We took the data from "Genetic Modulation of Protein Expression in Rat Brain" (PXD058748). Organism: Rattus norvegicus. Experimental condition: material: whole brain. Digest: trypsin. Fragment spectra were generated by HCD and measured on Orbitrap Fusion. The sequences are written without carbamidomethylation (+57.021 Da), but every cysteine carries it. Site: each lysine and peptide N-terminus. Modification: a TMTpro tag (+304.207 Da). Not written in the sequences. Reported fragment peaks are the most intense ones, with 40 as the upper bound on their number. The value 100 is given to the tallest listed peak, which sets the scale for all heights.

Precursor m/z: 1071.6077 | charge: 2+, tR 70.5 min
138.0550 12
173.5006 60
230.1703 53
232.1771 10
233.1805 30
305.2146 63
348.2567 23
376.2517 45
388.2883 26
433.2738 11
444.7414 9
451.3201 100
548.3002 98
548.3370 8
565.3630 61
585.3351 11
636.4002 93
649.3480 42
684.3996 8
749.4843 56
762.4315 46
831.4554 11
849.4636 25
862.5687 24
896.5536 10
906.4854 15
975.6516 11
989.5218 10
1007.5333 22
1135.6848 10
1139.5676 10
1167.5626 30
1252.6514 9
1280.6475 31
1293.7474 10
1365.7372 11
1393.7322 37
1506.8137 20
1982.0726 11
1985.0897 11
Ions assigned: y1 +K = 451.3201, y2 +N = 565.3630, y3 +A = 636.4002, y4 +I = 749.4843, y5 +L = 862.5687, y6 +L = 975.6516, y7 +C = 1135.6848, y9 +GT = 1293.7474, b1 +A = 376.2517, b2 +G = 433.2738, b3 +D = 548.3002, b4 +T = 649.3480, b5 +L = 762.4315, b6 +S = 849.4636, b7 +G = 906.4854, b8 +T = 1007.5333, b9 +C = 1167.5626, b10 +L = 1280.6475, b11 +L = 1393.7322, b12 +I = 1506.8137, y2-NH3 = 548.3370, b6-H2O = 831.4554, b8-H2O = 989.5218, a1 = 348.2567, a9 = 1139.5676, a10 = 1252.6514, a11 = 1365.7372, intact tag = 305.2146
Peptide: AGDTLSGTCLLIANK (very high)
Molecular formula: C80[13C]14H162N20[15N]4O29S | Calculated mass: 2141.2011 Da | Precursor error: -0.1 ppm | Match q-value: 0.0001 | Protein match: Histone-arginine methyltransferase CARM1 (Carm1, Q4AE70) | Residues: 431-445 | Measured neutral mass: 2141.201 Da | Order taken from the database: none